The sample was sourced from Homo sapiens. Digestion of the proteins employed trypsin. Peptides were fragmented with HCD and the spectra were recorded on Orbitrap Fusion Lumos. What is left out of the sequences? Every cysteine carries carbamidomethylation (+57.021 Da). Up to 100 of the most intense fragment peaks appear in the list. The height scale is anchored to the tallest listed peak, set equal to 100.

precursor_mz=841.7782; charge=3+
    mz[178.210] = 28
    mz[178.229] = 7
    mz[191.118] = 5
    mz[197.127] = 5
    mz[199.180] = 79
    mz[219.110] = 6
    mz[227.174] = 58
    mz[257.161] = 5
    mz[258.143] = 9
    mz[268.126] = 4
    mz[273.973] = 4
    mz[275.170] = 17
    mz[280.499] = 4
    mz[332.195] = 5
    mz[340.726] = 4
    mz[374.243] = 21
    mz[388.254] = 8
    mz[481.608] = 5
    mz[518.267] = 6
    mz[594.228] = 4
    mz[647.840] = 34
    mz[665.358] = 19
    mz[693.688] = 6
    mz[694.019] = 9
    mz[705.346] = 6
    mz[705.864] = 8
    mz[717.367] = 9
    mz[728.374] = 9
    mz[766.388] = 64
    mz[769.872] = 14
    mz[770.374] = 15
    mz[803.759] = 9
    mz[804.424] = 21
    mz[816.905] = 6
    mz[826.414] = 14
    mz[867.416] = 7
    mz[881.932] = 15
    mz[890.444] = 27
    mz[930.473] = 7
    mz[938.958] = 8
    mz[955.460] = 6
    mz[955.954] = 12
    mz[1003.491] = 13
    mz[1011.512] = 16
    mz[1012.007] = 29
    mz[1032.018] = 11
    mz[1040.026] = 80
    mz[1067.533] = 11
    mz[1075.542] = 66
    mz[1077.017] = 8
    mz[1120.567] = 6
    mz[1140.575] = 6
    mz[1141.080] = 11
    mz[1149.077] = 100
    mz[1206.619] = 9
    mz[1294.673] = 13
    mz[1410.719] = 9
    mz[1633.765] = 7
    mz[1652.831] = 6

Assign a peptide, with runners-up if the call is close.
* LIFAGK[GG]QLEDGRTLSDYNIQK (confidence 0.99)

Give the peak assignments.
- 191.12: internal-FA-CO
- 199.18: a2
- 219.11: internal-FA
- 227.17: b2
- 257.16: y2-H2O
- 258.14: y2-NH3
- 275.17: y2
- 332.20: internal-IFA
- 374.24: b3
- 388.25: y3
- 518.27: internal-FAGK[GG]
- 647.84: y11++
- 665.36: y5
- 705.35: y12++
- 717.37: y18+++
- 766.39: y19+++
- 769.87: y13++
- 770.37: y13++ isotope
- 826.41: y14++
- 867.42: y7
- 881.93: y15-NH3++
- 890.44: y15++
- 1011.51: b17++
- 1012.01: b17++ isotope
- 1040.03: y17++
- 1075.54: y18++
- 1149.08: y19++
- 1294.67: y11